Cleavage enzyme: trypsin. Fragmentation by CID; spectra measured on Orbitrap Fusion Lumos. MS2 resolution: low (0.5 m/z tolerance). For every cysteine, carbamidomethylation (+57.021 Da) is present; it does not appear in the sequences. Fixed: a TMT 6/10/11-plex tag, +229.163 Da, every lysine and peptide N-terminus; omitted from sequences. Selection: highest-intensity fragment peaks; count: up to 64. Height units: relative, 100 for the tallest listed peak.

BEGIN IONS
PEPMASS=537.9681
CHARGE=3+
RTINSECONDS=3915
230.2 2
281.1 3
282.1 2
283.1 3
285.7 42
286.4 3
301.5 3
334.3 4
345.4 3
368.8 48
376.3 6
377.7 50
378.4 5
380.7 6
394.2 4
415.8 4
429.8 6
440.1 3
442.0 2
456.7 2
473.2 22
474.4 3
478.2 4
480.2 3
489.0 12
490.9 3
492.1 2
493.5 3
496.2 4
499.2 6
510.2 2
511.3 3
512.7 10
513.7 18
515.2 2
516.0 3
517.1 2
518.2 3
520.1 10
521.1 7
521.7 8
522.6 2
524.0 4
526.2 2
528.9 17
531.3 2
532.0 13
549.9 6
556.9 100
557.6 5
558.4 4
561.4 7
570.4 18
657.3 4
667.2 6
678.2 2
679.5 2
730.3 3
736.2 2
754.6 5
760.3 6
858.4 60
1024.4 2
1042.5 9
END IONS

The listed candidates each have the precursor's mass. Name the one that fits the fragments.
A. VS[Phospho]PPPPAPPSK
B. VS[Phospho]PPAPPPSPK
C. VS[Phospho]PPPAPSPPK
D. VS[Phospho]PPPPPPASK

Answer C: VS[Phospho]PPPAPSPPK.

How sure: near certain
Fragment annotation: 285.7: y3 2+, 368.8: y5-H2O 2+, 376.3: y1, 377.7: y5 2+, 394.2: b5 2+, 473.2: y2, 474.4: y2 isotope, 496.2: b2, 512.7: b8-H2O 2+, 521.7: b8 2+ or b9-H3PO4 2+, 532.0: precursor-H2O 3+, 570.4: y3, 657.3: y4, 754.6: y5, 858.4: b6, 1042.5: b8